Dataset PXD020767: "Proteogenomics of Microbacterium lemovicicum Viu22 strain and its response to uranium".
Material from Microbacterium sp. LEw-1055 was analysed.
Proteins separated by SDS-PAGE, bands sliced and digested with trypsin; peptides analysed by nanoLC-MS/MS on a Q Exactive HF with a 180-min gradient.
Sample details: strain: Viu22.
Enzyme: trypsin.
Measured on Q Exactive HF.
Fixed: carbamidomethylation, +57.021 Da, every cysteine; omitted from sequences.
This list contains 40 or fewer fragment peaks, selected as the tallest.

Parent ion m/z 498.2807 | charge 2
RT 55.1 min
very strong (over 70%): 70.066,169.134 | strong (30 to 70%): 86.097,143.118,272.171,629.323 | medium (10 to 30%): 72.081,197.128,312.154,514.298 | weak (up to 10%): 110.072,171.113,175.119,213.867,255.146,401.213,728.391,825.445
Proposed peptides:
- GIPVDIEPR (confidence 99%)
Calculated monoisotopic mass: 994.5447 Da; Measured neutral mass: 994.547 Da
Matched peaks:
ion	m/z
immonium P	70.07
internal PV-28	169.13
y2	272.17
a2	143.12
immonium L/I	86.10
y5	629.32
y4	514.30
internal PV	197.13
internal PVD	312.15
immonium V	72.08
y1	175.12
y2-17	255.15
y6	728.39
y7	825.45
b2	171.11
y3	401.21